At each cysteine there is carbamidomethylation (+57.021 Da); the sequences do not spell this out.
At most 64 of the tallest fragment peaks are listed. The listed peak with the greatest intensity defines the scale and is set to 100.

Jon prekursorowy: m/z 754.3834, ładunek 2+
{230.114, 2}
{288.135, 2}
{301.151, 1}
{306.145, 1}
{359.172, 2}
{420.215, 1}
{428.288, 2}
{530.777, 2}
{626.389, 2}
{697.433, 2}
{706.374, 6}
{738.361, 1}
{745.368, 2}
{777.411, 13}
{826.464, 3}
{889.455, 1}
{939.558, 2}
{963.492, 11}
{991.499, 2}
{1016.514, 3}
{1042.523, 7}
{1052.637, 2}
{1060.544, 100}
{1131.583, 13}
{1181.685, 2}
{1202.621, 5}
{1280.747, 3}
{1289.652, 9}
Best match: AFSAAPWASTTLER
Match confidence: 0.99
Mass error: +3.7 ppm
Precursor neutral mass: 1506.752 Da
Residues the ladder does not order: A1-F2, S9-R14
Peak identities: [(230.114, "int SAA"), (288.135, "b3-H2O"), (306.145, "b3"), (359.172, "b4-H2O"), (530.777, "y9++"), (706.374, "y6"), (777.411, "y7"), (963.492, "y8"), (1060.544, "y9"), (1131.583, "y10"), (1202.621, "y11"), (1289.652, "y12")]

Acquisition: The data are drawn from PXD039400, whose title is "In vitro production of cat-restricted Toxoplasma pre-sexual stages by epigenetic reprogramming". Organisms in this study: Homo sapiens and Toxoplasma gondii RH. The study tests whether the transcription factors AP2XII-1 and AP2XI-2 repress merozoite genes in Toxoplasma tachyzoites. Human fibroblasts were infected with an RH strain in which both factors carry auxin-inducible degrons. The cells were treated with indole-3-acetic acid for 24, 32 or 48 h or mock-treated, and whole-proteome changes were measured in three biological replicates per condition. Sample conditions: strain: RH AP2XII-1 mAID / AP2XI-2 mAID; material: infected human foreskin fibroblast cells; genotype: AP2XII-1 and AP2XI-2 conditional double knockdown (auxin-inducible degron); treatment: indole-3-acetic acid (AP2 depletion); time: 48 h; medium: DMEM with 10% fetal bovine serum. Enzyme: trypsin. Run on Q Exactive HF.